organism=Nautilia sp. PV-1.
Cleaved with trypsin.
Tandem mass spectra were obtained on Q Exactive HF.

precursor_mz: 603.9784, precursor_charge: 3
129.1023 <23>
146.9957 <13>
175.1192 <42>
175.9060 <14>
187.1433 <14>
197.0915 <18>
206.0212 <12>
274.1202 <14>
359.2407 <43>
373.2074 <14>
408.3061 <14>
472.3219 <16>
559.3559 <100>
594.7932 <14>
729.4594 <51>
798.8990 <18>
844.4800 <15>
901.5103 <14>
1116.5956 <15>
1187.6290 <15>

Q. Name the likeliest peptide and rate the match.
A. VNSNAHANTGDGLSILAR, high, 99%

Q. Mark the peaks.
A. 559.3559 y5; 729.4594 y7; 359.2407 y3; 175.1192 y1; 798.8990 y16++; 197.0915 b2-NH3; 472.3219 y4; 1187.6290 y12; 1116.5956 y11; 844.4800 y8; 901.5103 y9

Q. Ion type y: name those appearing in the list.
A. y1, y3, y4, y5, y7, y8, y9, y11, y12 and y16.

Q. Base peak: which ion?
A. Ion: y5. m/z: 559.3559. Corresponds to the last 5 residues (SILAR), charge 1+.